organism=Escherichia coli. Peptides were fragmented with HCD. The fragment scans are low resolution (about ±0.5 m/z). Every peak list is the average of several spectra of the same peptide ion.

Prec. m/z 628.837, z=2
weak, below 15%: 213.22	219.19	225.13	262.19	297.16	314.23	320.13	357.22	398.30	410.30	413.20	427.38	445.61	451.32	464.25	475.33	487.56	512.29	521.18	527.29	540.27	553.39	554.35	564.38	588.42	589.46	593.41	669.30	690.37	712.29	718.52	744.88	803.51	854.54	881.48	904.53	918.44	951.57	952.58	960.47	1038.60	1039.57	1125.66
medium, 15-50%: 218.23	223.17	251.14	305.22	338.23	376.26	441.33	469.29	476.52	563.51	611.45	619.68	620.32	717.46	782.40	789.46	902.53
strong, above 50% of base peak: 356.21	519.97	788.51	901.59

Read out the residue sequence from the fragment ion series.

Precursor neutral mass is 1255.659 Da (m/z 628.837, charge state 2+).

y ladder from the C-terminus, baseline water + proton = 19.018:
y2 218.23: +199.21 = a mass that would fit A + K/Q
y3 305.22: +86.99 = S
y4 376.26: +71.04 = A
y5 475.33: +99.07 = V
y6 588.42: +113.09 = L/I
y7 717.46: +129.04 = E
y8 788.51: +71.05 = A
y9 901.59: +113.08 = L/I
y10 1038.60: +137.01 = H
y11 1125.66: +87.06 = S
The whole peptide (MH+) lies 131.01 above the last y ion, matching M

b series, read from the N-terminus, starting from a proton (1.007):
b? 356.21: +355.20 = unidentified residues
b? 469.29: +113.08 = L/I
b? 540.27: +70.98 = A
b? 669.30: +129.03 = E
b? 782.40: +113.10 = L/I
b? 881.48: +99.08 = V
b? 1039.57: +158.09 = a mass that would fit A + S, or G + T
Last b ion to whole peptide (MH+, less water): 199.09 = a mass that would fit A + K/Q

That gives MSHLAELVAS<199.21>; these steps do not settle the rest. Mass does not tell L from I, so L stands for either.

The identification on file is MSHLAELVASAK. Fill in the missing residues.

AK accounts for the 199.21 gap (calc. 199.132).
Total: 1255.659 Da calculated, 1255.659 Da from the precursor.

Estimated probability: 0.99
Assigned peaks: y8 788.51 | y10++ 519.97 | y9 901.59 | b3 356.21 | b3-H2O 338.23 | y8 M+1 789.46 | y11++ 563.51 | y4 376.26 | y3 305.22 | y7 717.46 | y9 M+1 902.53 | b7 782.40 | b4 469.29 | a4 or b8++ 441.33 | y2 218.23 | b5 540.27 | y6 588.42 | b6 669.30 | y5 475.33 | b8 881.48 | y10 1038.60 | b3 M+1 357.22 | y11 1125.66 | a5 512.29 | y7 M+1 718.52 | b10 1039.57